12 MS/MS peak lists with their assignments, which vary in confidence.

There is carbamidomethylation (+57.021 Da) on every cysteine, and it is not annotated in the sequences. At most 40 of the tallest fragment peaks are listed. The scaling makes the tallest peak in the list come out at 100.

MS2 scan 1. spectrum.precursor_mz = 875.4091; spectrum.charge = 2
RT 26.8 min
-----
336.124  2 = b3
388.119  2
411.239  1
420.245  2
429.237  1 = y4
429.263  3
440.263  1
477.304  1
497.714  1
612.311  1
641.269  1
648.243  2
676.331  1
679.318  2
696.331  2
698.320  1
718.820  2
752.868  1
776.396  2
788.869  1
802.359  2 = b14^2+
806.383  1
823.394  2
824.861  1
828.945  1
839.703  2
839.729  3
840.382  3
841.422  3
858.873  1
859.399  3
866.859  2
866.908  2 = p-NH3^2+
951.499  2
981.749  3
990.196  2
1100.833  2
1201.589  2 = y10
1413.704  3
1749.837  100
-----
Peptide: YGDVNEWEEKAPNAK
Reliability: highly likely, 90%
Lower-ranked matches: -
Monoisotopic mass: 1748.8006 Da | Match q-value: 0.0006 | Precursor neutral mass: 1748.804 Da

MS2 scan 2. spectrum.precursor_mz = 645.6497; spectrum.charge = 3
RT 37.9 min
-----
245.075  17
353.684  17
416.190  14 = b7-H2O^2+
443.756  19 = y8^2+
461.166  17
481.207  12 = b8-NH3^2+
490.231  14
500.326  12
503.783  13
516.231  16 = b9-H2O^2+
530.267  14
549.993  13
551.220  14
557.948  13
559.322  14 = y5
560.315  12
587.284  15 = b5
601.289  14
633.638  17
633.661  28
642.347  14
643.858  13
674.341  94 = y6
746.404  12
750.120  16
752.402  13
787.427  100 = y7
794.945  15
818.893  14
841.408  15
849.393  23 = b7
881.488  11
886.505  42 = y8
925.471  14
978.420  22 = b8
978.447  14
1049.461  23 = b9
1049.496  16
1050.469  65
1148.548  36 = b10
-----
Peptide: VRDESFDEAVLDSPEVK
Reliability: highly likely, 90%
Lower-ranked matches: -
Monoisotopic mass: 1933.9269 Da | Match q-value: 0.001 | Precursor neutral mass: 1933.927 Da

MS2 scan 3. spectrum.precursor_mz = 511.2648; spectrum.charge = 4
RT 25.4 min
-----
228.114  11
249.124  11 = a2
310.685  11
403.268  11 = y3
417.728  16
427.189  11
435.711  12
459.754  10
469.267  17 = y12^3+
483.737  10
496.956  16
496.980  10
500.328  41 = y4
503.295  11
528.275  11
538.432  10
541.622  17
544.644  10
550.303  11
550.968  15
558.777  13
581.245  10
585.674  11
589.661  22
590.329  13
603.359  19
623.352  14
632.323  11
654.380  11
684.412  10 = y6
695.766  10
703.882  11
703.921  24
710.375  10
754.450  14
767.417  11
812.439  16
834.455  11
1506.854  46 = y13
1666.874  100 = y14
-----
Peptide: EFVCTVTHRDLPSPQKK
Reliability: highly likely, 90%
Lower-ranked matches: -
Monoisotopic mass: 2041.0415 Da | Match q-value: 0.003 | Precursor neutral mass: 2041.030 Da

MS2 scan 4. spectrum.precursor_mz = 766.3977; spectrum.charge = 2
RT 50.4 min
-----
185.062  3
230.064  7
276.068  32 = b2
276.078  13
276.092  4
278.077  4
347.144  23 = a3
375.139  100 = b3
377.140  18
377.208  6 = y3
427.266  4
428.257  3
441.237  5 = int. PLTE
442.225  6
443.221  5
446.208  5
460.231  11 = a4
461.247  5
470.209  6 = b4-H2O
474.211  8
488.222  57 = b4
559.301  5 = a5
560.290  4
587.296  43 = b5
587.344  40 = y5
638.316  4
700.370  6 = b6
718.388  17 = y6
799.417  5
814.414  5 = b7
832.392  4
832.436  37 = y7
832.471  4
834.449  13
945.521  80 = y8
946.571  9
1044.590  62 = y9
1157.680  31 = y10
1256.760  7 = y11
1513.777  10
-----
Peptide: CDVIVINMPLTEK
Reliability: almost certain, 99%
Lower-ranked matches: -
Monoisotopic mass: 1530.7786 Da | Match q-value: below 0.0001 | Precursor neutral mass: 1530.781 Da

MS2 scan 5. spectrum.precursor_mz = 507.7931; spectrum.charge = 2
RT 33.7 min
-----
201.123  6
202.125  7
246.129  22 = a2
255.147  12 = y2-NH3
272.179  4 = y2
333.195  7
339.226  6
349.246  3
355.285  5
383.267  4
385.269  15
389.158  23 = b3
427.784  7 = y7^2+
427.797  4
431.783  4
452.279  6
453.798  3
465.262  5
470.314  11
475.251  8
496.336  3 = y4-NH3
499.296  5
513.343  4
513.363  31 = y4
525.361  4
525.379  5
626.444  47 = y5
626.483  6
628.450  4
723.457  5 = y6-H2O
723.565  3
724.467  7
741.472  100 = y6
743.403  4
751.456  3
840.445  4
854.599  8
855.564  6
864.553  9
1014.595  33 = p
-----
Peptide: CIDLKLPR
Reliability: almost certain, 99%
Lower-ranked matches: -
Monoisotopic mass: 1013.5692 Da | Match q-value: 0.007 | Precursor neutral mass: 1013.572 Da

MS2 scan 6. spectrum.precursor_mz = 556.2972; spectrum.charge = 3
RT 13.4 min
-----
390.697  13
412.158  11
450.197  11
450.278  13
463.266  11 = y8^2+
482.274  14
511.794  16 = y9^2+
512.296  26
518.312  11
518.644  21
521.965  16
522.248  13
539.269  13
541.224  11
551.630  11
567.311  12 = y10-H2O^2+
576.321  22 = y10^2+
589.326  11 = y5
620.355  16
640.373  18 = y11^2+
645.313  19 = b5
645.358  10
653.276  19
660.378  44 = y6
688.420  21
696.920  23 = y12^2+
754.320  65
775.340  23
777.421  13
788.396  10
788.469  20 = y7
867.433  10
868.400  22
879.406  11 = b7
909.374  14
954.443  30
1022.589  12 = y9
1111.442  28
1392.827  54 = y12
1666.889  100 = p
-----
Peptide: NCLKEPHKAEALTR
Reliability: highly likely, 90%
Lower-ranked matches: -
Monoisotopic mass: 1665.8621 Da | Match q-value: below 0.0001 | Precursor neutral mass: 1665.870 Da

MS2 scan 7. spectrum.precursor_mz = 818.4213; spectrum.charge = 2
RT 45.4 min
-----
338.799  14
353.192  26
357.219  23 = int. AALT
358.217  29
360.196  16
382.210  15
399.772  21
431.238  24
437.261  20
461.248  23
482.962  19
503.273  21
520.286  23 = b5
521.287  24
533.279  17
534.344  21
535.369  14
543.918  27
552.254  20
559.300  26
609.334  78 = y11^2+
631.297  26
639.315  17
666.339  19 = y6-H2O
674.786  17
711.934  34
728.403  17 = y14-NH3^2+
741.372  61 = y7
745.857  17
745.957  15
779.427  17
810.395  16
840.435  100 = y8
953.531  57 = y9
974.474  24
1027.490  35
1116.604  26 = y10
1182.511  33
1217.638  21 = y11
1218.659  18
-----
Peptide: YAALTYLVGSHGLDR
Reliability: highly likely, 90%
Lower-ranked matches: -
Monoisotopic mass: 1634.8417 Da | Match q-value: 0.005 | Precursor neutral mass: 1634.828 Da

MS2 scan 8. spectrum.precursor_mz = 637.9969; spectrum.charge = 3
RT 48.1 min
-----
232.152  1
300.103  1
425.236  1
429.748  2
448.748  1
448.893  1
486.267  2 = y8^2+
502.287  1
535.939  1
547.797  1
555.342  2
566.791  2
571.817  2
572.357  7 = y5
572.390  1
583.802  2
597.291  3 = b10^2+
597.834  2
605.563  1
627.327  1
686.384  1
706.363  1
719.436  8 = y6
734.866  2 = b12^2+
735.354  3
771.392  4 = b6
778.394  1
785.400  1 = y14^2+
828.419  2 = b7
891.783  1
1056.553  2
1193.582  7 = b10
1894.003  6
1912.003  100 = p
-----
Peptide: WREALDGLDHFQIVGR
Reliability: highly likely, 90%
Lower-ranked matches: -
Monoisotopic mass: 1910.9751 Da | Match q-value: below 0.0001 | Precursor neutral mass: 1910.969 Da

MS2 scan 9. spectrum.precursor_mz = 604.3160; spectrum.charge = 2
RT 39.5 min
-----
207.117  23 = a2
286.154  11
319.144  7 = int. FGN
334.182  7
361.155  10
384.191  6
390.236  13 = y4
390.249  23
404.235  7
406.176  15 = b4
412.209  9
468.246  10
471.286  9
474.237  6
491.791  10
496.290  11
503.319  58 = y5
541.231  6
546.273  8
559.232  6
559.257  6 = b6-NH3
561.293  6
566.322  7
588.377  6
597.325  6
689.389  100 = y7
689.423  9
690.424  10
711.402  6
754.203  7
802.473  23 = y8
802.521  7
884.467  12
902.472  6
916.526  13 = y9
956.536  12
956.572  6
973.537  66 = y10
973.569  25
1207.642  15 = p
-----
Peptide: SFGNLGEIGSVK
Reliability: almost certain, 99%
Lower-ranked matches: -
Monoisotopic mass: 1206.6245 Da | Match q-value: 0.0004 | Precursor neutral mass: 1206.617 Da

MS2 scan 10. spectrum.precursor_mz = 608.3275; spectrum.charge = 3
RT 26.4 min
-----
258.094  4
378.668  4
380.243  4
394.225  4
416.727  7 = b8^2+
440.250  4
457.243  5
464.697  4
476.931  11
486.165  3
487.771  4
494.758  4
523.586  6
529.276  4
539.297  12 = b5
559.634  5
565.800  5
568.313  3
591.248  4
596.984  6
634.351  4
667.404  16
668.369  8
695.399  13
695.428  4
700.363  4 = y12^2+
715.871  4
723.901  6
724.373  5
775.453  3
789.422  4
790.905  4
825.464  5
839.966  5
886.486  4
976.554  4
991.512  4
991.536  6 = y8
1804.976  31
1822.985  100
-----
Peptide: GIRPDGVHTLDREMVK
Reliability: about even, 60%
Lower-ranked matches: something else, about even, 40%
Precursor neutral mass: 1821.961 Da

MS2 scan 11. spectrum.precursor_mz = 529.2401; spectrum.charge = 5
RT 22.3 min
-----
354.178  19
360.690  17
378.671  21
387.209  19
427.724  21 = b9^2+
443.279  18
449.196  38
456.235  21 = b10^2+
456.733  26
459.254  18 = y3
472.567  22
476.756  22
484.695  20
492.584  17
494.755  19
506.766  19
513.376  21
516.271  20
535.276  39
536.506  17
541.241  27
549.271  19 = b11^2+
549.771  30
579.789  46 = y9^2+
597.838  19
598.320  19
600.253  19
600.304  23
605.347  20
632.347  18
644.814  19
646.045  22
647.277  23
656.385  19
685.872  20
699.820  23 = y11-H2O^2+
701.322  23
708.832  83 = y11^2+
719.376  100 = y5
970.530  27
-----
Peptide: RRPGGGSGEGWEEESTNHPYHFR
Reliability: about even, 60%
Lower-ranked matches: something else, about even, 40%
Precursor neutral mass: 2641.164 Da

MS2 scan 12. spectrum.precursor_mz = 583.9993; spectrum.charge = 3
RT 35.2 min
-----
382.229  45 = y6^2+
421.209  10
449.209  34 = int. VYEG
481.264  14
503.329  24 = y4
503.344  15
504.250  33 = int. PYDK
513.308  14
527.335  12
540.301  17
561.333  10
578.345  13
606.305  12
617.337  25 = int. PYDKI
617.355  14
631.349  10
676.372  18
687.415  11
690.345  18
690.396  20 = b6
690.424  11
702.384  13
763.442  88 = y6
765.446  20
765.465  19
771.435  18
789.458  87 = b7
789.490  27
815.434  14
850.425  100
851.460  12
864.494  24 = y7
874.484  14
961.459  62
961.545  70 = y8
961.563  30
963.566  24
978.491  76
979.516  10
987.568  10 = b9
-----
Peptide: LKVYEGVPTPYDKIK
Reliability: about even, 60%
Lower-ranked matches: something else, about even, 40%
Precursor neutral mass: 1748.976 Da

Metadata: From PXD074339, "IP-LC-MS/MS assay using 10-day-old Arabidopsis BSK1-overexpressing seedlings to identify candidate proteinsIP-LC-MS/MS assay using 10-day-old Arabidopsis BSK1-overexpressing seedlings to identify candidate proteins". The sample was taken from Arabidopsis thaliana. Seedling proteins extracted in sucrose/Tris buffer, anti-GFP magnetic bead immunoprecipitation, DTT reduction, iodoacetamide alkylation, trypsin digestion; Easy-nLC 1200 coupled to timsTOF Pro LC-MS/MS. Conditions of this sample: material: seedlings; time: 10 days; extract: anti-GFP immunoprecipitation. Proteolysis: trypsin. Instrument used: timsTOF Pro. Fragmentation used: CID.